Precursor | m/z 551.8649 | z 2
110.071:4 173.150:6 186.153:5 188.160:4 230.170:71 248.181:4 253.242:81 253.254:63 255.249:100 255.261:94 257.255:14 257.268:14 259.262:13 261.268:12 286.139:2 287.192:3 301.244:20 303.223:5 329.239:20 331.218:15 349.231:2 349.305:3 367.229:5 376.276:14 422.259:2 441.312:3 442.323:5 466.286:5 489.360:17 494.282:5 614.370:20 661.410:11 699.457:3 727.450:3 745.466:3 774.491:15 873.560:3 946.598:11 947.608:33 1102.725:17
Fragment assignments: 661.410 is y5+; 774.491 is y6+ +L; 329.239 is b1+ +(tmt)-V; 442.323 is b2+ +L; 301.244 is a1+; 1102.725 is precursor+; 230.170 is cleaved tag
Match: (tmt)-VLLPYIR, more likely than not, 80%
Observed mass: 1101.715 Da

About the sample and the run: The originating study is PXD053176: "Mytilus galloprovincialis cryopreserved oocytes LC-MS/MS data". Material from Mytilus galloprovincialis was analysed. Recorded for this sample: material: oocytes; multiplexed conditions: seawater control, DMSO 1.5 M, ethylene glycol 1.5 M, each cryoprotectant with flash freezing or monitored slow freezing; fraction: 6. The proteins had been digested by trypsin. Recorded on LTQ Orbitrap Elite.